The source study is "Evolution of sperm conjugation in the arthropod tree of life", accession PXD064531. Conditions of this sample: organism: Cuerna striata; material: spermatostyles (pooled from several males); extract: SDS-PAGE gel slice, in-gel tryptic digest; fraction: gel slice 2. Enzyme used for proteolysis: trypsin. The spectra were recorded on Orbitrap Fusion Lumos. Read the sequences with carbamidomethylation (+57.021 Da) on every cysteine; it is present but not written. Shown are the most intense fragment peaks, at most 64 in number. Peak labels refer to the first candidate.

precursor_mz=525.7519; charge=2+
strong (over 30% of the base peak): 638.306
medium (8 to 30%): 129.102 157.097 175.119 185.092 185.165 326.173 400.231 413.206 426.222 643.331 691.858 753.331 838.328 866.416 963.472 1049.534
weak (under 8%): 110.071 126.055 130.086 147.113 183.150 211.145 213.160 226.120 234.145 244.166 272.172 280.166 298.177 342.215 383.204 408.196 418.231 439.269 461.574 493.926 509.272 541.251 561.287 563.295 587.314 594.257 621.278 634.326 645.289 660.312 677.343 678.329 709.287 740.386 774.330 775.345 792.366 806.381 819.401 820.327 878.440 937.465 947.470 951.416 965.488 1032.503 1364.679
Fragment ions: 110.071: immonium H, 157.097: a2, 175.119: y1, 183.150: int(PL-CO), 185.092: b2, 211.145: int(PL), 280.166: b3-H2O, 298.177: b3, 326.173: int(PLD), 413.206: b4, 426.222: y3, 541.251: y4, 621.278: y5-NH3, 638.306: y5, 753.331: y6, 866.416: y7, 963.472: y8
ID: SPLDPDNHR
Reliability: 0.99
Other contenders: none found
Modifications: none | Calculated mass: 1049.4890 Da | Mass error: +0.2 ppm | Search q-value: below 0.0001 | Precursor neutral mass: 1049.489 Da | Residues the ladder does not order: N7-H8
Looks chimeric with: VLEDADM(+15.99)NK, 2+, precursor 525.74. Ions: 147.113: y1, 213.160: b2, 408.196: y3, 594.257: y5, 709.287: y6, 838.328: y7, 951.416: y8